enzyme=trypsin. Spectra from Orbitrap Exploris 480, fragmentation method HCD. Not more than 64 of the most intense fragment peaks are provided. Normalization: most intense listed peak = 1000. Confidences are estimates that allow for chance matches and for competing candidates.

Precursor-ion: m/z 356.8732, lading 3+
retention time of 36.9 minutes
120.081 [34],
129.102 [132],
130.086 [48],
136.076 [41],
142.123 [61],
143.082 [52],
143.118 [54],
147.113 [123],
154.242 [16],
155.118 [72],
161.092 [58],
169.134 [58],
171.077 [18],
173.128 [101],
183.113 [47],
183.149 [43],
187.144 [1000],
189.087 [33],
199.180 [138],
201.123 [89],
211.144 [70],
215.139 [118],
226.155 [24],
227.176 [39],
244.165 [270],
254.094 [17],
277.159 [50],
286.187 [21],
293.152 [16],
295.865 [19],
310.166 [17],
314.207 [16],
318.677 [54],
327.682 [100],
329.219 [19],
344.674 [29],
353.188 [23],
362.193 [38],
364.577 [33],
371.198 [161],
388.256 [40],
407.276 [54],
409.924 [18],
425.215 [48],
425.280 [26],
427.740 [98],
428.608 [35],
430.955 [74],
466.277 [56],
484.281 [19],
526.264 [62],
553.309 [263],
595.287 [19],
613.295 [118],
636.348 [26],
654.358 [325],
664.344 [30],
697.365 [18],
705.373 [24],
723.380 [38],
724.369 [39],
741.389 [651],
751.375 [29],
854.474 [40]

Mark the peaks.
{"y1-H2O": 129.102, "y1-NH3": 130.086, "immonium Y": 136.076, "y1": 147.113, "int(ST-CO)": 161.092, "int(ST-H2O)": 171.077, "int(LS-CO)": 173.128, "int(LS-H2O)": 183.113, "a2": 187.144, "int(ST)": 189.087, "int(LL-CO)": 199.180, "int(LS)": 201.123, "b2": 215.139, "int(LL)": 227.176, "y4++": 277.159, "y2-NH3": 286.187, "int(LLS)": 314.207, "y5-H2O++": 318.677, "y5++": 327.682, "y6-H2O++": 362.193, "y6++": 371.198, "y7++": 427.740, "y3": 466.277, "y8++": 484.281, "y4": 553.309, "y5-H2O": 636.348, "y5": 654.358, "y6-H2O": 723.380, "y6-NH3": 724.369, "y6": 741.389, "y7": 854.474}

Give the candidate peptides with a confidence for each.
- TLLSTSYRK (0.99)

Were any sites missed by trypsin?
The enzyme failed to cut after R8, giving a count of 1.

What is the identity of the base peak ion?
The signal at m/z 187.144 corresponds to a2, namely the first 2 residues (TL), charge 1+, minus CO.